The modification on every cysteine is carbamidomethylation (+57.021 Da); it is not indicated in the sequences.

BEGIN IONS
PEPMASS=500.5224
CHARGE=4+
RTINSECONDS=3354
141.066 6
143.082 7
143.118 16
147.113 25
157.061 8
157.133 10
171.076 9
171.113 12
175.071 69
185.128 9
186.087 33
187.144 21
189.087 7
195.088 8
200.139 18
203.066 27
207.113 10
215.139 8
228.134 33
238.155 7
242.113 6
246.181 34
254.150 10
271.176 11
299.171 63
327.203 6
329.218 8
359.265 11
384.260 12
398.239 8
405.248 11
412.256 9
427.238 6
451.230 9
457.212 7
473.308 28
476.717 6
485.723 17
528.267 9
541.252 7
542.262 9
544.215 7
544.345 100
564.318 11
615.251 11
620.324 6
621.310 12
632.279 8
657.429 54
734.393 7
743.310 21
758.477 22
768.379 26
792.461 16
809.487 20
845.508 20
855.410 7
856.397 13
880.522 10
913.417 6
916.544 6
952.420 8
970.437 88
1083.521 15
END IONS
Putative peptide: DSFGHAQLGGLASTLANIVK (high, 99%)
Chemical formula: C88H143N25O28
Precursor error: +3.5 ppm
Intensity explained: 78%
From protein: Pyrophosphate--fructose 6-phosphate 1-phosphotransferase (pfp, A3DCA6)
Location: 267-286
Protein's organism: Acetivibrio thermocellus
Ion assignments:
  147.11 y1
  246.18 y2
  359.27 y3
  473.31 y4
  544.35 y5
  657.43 y6
  329.22 y6(2+)
  758.48 y7
  845.51 y8
  916.54 y9
  203.07 b2
  544.22 b5
  615.25 b6
  743.31 b7
  856.40 b8
  913.42 b9
  457.21 b9(2+)
  970.44 b10
  485.72 b10(2+)
  1083.52 b11
  542.26 b11(2+)
  952.42 b10-H2O
  476.72 b10-H2O(2+)
  175.07 a2
  143.12 internal-LG-CO
  157.13 internal-LA-CO
  171.08 internal-ST-H2O
  171.11 internal-LG
  185.13 internal-LA
  186.09 internal-AN
  187.14 internal-TL-CO
  189.09 internal-ST
  195.09 internal-GH
  200.14 internal-NI-CO
  215.14 internal-TL
  228.13 internal-NI
  299.17 internal-QLG
  327.20 internal-NIV
  398.24 internal-ANIV
  412.26 internal-LANI

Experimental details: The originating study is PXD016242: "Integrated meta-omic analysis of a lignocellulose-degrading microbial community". Conditions of this sample: organism: SEM1b microbial consortium (Ruminiclostridium thermocellum, Coprothermobacter proteolyticus, Methanothermobacter thermautotrophicus and others); material: cells from culture; medium: spruce cellulose medium; time: 23 h. The sample was digested using trypsin. How were the spectra acquired? On Q Exactive, using HCD.